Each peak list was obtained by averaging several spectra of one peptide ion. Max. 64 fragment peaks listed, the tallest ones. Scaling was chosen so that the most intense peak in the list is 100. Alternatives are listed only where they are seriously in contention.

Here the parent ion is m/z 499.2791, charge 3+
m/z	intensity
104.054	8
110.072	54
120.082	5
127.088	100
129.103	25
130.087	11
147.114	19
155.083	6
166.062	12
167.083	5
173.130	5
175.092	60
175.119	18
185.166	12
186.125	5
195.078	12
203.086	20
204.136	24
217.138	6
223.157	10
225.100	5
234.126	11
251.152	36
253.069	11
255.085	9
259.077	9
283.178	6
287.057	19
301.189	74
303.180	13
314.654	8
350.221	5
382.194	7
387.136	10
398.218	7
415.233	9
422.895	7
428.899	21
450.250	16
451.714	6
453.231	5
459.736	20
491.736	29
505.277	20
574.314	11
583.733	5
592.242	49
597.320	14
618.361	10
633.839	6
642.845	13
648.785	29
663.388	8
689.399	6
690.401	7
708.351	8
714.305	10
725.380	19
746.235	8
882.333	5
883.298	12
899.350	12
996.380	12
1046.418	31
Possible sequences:
- VLHSLEQALSKDR, good
Molecular formula: C64H110N20O21
Explained intensity: 12%
Bonds covered: 5 of 12
From protein: Ribonuclease G (rng, P0A9J0)
Organism: Escherichia coli
Residues whose order the peaks leave open: V1-H3, S4-Q7, S10-D12
Fragment assignments: H immonium at 110.072, y1 at 175.119, a2 at 185.166, b3 at 350.221, y4 at 505.277, y5 at 618.361, y6 at 689.399

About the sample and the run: The sample is from Escherichia coli. Fragmentation was carried out by HCD.